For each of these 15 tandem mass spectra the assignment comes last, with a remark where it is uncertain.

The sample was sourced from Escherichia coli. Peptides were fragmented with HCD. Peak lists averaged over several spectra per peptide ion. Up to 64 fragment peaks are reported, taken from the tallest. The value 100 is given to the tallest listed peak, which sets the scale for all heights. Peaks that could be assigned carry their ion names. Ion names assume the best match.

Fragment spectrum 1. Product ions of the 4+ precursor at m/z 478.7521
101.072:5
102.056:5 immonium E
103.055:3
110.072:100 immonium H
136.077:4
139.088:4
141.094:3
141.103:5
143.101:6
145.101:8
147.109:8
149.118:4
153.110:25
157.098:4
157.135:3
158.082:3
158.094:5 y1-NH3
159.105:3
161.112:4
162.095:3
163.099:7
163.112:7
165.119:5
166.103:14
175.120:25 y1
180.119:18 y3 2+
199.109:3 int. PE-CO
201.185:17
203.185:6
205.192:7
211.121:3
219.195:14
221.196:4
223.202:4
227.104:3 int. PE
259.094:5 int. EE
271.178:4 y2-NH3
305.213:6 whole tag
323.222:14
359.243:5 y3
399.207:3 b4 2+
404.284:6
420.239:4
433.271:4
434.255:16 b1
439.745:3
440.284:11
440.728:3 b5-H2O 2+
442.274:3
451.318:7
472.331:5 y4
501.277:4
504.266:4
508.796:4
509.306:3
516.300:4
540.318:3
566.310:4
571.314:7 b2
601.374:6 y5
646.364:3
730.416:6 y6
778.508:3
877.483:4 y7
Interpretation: (+304.21)-EHPETHFEELALR
Match confidence: 99%
PTMs: an iTRAQ 8-plex tag on the N-terminus
Taxon: Escherichia coli
Order not shown by the fragments: P3-E4, T5-H6, A11-L12

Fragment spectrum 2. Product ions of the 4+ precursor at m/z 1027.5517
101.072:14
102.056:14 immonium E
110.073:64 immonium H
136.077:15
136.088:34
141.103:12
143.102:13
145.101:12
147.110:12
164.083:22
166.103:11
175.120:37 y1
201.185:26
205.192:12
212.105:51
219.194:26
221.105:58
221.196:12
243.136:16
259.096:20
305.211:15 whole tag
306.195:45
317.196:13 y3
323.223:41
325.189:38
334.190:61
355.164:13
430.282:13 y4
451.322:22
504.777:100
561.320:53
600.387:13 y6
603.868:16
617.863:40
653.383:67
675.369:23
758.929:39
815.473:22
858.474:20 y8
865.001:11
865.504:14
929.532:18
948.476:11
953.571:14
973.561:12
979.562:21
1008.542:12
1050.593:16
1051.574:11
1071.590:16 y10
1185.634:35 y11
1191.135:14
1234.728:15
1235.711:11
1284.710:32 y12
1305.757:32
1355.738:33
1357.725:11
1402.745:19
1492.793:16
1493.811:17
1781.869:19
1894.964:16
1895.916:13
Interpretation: (+304.21)-HGLPASDIIAPNLVELEILC(+57.02)EHPVNNVEEAVLAAR
Match confidence: 60%

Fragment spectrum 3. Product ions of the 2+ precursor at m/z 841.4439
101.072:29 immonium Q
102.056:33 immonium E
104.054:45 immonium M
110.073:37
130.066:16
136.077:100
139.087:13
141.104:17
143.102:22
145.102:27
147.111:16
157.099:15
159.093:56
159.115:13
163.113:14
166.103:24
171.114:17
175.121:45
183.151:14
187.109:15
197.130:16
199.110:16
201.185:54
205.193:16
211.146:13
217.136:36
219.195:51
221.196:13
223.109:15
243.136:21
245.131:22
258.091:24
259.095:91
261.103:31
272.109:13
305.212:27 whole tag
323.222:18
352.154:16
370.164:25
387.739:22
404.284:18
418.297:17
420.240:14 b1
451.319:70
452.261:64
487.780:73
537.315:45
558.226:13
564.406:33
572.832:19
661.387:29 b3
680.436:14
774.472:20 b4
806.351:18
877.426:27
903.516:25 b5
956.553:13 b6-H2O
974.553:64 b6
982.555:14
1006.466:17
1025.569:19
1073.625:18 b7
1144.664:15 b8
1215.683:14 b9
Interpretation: (+304.21)-DQIIEAVAAMSVM
Match confidence: 90%
PTMs: an iTRAQ 8-plex tag on the N-terminus
Taxon: Escherichia coli
Order not shown by the fragments: Q2-I3, M10-M13

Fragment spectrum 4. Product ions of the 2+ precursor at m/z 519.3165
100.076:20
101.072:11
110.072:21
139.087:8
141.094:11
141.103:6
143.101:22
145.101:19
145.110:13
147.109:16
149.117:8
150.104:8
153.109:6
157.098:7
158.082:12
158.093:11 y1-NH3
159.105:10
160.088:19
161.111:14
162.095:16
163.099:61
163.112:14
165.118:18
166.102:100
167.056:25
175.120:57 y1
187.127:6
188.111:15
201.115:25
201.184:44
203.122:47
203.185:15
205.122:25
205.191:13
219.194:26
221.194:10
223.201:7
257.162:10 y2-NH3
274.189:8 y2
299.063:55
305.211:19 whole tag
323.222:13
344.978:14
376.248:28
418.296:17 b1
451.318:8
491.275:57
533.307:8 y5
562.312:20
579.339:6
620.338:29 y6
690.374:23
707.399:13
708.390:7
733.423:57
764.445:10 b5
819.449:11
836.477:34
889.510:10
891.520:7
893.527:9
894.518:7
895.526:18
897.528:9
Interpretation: (+304.21)-ISSTAVR
Match confidence: 90%
PTMs: an iTRAQ 8-plex tag on the N-terminus
Taxon: Escherichia coli
Order not shown by the fragments: S3-A5

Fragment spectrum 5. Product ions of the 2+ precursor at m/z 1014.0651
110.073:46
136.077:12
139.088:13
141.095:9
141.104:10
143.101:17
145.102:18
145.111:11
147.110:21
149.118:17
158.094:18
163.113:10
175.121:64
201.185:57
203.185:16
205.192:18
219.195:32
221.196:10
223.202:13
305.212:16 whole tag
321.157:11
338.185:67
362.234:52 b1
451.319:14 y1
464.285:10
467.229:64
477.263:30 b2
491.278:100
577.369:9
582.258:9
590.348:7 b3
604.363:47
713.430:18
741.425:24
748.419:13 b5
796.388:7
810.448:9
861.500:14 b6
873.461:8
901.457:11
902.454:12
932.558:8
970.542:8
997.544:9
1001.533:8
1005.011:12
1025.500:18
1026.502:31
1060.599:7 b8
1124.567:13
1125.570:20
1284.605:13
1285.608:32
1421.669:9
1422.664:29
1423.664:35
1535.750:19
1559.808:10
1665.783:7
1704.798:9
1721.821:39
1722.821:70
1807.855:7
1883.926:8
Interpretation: (+304.21)-GDLTGIAQAGTASEK(+304.21)
Match confidence: 90%
PTMs: an iTRAQ 8-plex tag on the N-terminus and an iTRAQ 8-plex tag on K15
Order not shown by the fragments: T4-G5, A7-Q8, A9-E14

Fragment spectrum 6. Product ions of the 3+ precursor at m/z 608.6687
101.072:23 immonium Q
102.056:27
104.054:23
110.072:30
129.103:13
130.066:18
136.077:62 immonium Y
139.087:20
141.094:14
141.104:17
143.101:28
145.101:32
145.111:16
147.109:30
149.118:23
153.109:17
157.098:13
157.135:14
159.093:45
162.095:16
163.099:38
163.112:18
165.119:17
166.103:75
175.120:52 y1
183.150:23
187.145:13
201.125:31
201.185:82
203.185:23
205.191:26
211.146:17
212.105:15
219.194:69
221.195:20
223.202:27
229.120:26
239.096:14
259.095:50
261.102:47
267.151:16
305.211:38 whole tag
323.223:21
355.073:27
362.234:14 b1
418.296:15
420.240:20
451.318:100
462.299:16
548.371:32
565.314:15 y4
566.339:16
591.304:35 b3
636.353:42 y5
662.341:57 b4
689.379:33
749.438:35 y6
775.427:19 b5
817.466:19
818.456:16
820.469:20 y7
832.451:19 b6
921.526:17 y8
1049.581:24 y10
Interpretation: (+304.21)-GNN(+0.98)ALGATALAQVYR
Match confidence: 65%
Other possibilities: (+304.21)-GN(+0.98)NALGATALAQVYR, probability 35%
Positional isomers that this scan does not fully resolve.
Taxon: Escherichia coli

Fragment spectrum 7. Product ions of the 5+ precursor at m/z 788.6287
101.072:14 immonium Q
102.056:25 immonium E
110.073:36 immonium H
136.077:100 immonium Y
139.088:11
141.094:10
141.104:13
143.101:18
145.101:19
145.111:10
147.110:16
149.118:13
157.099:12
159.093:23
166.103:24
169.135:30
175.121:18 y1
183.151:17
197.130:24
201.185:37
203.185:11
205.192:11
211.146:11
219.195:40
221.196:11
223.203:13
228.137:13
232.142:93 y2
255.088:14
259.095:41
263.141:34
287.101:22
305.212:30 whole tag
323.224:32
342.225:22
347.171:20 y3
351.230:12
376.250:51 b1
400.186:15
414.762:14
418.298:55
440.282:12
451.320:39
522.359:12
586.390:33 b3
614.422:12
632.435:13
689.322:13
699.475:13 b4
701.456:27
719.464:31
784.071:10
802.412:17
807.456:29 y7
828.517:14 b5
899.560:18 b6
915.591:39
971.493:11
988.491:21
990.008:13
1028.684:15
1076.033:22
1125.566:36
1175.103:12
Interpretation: (+304.21)-APILEALN(+0.98)DLGYEK(+304.21)PSPIQAEC(+57.02)IPHLLN(+0.98)GR
Match confidence: 90%
PTMs: an iTRAQ 8-plex tag on the N-terminus, deamidation on N8, an iTRAQ 8-plex tag on K14, carbamidomethylation on C22 and deamidation on N28
Taxon: Escherichia coli
Order not shown by the fragments: P2-I3, L7-I23, P24-L27

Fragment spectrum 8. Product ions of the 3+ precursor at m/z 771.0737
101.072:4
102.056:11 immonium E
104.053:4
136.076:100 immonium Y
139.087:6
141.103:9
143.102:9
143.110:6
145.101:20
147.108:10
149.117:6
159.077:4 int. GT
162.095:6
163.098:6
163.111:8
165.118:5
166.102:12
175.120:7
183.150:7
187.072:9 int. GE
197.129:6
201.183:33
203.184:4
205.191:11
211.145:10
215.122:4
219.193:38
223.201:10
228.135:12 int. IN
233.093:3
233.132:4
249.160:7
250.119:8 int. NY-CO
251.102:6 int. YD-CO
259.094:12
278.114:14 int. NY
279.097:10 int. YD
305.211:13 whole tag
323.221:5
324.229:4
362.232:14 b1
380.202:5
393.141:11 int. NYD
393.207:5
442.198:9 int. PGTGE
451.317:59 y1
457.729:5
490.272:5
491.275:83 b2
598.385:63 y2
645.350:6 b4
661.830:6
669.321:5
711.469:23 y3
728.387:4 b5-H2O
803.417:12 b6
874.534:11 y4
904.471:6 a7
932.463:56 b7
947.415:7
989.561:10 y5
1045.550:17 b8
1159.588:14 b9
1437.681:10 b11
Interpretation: (+304.21)-GEPGTGEINYDYLFK(+304.21)
Match confidence: 99%
PTMs: an iTRAQ 8-plex tag on the N-terminus and an iTRAQ 8-plex tag on K15
Taxon: Escherichia coli
Order not shown by the fragments: P3-G4, T5-G6

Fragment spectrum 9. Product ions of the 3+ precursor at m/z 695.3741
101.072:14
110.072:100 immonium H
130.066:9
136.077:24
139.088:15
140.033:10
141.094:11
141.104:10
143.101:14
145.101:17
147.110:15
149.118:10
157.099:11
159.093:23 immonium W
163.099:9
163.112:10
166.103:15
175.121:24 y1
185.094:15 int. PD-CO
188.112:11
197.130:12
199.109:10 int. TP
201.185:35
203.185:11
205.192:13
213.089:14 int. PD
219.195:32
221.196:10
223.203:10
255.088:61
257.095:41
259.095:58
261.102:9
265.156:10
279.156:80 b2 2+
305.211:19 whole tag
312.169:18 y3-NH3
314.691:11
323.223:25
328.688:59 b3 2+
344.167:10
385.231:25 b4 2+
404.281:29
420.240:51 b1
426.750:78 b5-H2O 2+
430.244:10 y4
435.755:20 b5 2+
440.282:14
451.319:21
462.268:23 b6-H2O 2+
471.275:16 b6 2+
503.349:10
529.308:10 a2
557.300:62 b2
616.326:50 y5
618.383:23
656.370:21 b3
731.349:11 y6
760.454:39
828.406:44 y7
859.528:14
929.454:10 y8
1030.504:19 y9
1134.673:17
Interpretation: (+304.21)-DHVLTALTTPDWTPGR
Match confidence: 99%
PTMs: an iTRAQ 8-plex tag on the N-terminus
Taxon: Escherichia coli
Order not shown by the fragments: T13-G15

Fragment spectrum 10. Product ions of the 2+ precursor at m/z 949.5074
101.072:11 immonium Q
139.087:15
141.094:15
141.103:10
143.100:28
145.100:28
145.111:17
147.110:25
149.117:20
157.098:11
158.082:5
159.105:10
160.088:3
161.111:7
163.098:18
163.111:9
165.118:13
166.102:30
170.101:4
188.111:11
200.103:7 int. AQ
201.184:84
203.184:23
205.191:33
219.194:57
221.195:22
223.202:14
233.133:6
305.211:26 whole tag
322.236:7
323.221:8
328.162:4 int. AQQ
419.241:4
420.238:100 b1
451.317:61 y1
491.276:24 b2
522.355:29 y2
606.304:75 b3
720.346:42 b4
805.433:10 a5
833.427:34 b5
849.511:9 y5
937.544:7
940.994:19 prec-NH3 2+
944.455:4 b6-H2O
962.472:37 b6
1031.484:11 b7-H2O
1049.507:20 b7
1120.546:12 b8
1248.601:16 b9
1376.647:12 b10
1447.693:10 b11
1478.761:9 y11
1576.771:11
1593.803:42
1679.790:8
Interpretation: (+304.21)-DADNLESAQQAK(+304.21)
Match confidence: 99%
PTMs: an iTRAQ 8-plex tag on the N-terminus and an iTRAQ 8-plex tag on K12
Taxon: Escherichia coli
Order not shown by the fragments: none

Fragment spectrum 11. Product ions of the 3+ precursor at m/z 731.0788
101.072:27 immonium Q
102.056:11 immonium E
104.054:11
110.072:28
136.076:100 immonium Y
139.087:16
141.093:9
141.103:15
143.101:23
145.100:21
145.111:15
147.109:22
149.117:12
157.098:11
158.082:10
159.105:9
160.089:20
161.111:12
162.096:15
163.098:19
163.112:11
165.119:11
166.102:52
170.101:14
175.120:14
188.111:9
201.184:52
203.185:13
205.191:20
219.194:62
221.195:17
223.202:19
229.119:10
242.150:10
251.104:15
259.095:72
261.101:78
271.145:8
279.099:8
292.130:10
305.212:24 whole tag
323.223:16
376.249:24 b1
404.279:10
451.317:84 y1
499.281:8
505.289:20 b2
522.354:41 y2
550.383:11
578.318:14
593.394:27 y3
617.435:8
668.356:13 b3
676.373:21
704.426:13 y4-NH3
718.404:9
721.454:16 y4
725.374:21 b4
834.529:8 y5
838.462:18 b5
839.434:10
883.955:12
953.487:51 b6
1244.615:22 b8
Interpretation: (+304.21)-AEYGIDYQLLQAAK(+304.21)
Match confidence: 99%
PTMs: an iTRAQ 8-plex tag on the N-terminus and an iTRAQ 8-plex tag on K14
Taxon: Escherichia coli
Order not shown by the fragments: Y7-Q8

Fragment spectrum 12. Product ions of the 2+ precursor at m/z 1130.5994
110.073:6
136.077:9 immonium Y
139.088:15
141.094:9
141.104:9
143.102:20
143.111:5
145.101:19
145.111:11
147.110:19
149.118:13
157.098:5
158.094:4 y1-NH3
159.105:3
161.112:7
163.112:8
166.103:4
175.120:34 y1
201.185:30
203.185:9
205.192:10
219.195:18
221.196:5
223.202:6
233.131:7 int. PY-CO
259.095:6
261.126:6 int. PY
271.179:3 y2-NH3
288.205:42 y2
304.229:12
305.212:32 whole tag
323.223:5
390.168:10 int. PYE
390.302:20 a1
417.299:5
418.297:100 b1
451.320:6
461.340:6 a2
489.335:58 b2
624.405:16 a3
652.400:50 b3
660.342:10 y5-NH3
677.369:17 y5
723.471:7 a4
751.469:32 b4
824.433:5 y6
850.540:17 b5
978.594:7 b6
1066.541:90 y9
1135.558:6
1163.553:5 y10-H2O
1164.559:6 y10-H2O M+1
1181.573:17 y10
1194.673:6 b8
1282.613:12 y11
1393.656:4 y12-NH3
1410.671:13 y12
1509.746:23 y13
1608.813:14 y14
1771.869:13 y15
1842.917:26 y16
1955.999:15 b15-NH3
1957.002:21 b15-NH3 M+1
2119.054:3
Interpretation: (+304.21)-IAYVVQTN(+0.98)GGQFPYELR
Match confidence: 99%
PTMs: an iTRAQ 8-plex tag on the N-terminus and deamidation on N8
Taxon: Escherichia coli
Order not shown by the fragments: G9-Q11, P13-E15

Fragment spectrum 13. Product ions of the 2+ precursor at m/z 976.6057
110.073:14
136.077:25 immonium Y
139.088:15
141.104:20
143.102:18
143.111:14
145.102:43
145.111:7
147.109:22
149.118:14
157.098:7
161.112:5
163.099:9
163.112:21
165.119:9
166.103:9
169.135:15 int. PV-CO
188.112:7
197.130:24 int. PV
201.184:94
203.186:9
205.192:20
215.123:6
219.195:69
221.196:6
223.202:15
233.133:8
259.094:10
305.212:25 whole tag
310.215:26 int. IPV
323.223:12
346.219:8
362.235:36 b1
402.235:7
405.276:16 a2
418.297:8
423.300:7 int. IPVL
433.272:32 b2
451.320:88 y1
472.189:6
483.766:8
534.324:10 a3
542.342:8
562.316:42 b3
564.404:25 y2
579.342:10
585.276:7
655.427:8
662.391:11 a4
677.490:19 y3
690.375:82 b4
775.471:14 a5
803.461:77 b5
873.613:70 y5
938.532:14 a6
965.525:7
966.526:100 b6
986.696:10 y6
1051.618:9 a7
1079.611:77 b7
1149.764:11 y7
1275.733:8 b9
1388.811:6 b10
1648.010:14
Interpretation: (+304.21)-GAEQIYIPVLIK(+304.21)
Match confidence: 99%
PTMs: an iTRAQ 8-plex tag on the N-terminus and an iTRAQ 8-plex tag on K12
Taxon: Escherichia coli
Order not shown by the fragments: P8-V9

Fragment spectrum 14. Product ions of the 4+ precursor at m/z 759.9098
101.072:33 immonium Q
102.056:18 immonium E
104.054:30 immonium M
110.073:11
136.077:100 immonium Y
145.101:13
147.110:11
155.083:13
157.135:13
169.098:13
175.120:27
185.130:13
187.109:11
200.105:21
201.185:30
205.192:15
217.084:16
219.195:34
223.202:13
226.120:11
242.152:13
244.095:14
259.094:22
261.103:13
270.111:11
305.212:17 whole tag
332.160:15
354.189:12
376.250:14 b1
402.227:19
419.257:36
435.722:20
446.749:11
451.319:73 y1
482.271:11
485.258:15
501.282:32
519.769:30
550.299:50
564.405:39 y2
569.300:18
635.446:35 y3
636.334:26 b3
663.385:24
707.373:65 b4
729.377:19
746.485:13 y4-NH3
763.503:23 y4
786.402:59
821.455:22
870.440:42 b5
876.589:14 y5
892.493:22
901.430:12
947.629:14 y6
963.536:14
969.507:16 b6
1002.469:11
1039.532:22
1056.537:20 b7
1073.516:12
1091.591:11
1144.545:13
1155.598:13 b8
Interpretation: (+304.21)-AMEAYVSVLASEFSDGQALQALK(+304.21)
Match confidence: 99%
PTMs: an iTRAQ 8-plex tag on the N-terminus and an iTRAQ 8-plex tag on K23
Taxon: Escherichia coli
Order not shown by the fragments: M2-E3, L9-Q17

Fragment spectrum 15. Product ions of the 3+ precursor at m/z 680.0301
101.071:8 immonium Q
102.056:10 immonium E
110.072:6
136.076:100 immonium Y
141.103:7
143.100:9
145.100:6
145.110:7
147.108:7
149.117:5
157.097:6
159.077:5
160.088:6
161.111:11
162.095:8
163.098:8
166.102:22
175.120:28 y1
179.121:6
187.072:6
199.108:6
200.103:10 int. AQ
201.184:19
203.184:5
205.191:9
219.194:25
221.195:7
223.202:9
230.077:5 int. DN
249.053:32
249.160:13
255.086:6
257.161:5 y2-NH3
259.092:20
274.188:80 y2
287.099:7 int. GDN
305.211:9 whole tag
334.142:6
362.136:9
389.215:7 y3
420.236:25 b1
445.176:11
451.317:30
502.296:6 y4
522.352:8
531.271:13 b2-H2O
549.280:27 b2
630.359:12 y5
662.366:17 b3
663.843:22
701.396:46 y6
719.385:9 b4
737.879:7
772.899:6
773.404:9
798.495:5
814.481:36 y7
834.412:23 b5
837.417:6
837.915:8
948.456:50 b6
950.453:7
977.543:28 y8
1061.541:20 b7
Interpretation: (+304.21)-DELGDNLYIAQLDVR
Match confidence: 99%
PTMs: an iTRAQ 8-plex tag on the N-terminus
Taxon: Escherichia coli
Order not shown by the fragments: none